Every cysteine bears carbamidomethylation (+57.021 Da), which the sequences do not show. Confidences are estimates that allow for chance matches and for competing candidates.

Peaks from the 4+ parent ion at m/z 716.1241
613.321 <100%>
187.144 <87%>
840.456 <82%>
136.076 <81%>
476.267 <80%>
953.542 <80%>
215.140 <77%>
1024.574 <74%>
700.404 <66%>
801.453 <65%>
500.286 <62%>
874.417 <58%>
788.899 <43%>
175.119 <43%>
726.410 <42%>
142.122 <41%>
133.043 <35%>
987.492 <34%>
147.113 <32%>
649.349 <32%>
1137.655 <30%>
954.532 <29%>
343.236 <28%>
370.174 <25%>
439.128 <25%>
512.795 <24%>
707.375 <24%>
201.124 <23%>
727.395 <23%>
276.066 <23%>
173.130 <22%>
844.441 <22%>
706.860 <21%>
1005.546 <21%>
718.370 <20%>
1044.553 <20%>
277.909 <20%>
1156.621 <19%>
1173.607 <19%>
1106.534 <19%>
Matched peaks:
y1: 175.12
y4: 476.27
y5: 613.32
y6: 726.41
y7: 840.46
y8: 953.54
y9: 1024.57
y9^2+: 512.80
y10: 1137.66
y11^2+: 649.35
y12^2+: 706.86
b2: 215.14
b8: 844.44
b10: 1044.55
a2: 187.14
internal VT-CO: 173.13
internal VT: 201.12
internal DC: 276.07
internal YDC: 439.13
Imm-C(cam): 133.04
Imm-Y: 136.08
Rank 1: ITGVTEKDLSLEYDCLALNLHGMIR
Posterior probability: 0.99
Chemical formula: C124H205N33O40S2
Monoisotopic mass: 2860.4463 Da
Mass error: +7.3 ppm
Explained intensity: 61%
Bonds covered: 13 of 24
Protein: Interleukin-1 receptor-like 1 (Il1rl1, P14719)

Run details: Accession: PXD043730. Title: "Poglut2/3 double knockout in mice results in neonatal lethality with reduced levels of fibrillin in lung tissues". Source species: Mus musculus. Cleaved with trypsin. The measurements used Q Exactive as the mass spectrometer and HCD for fragmentation.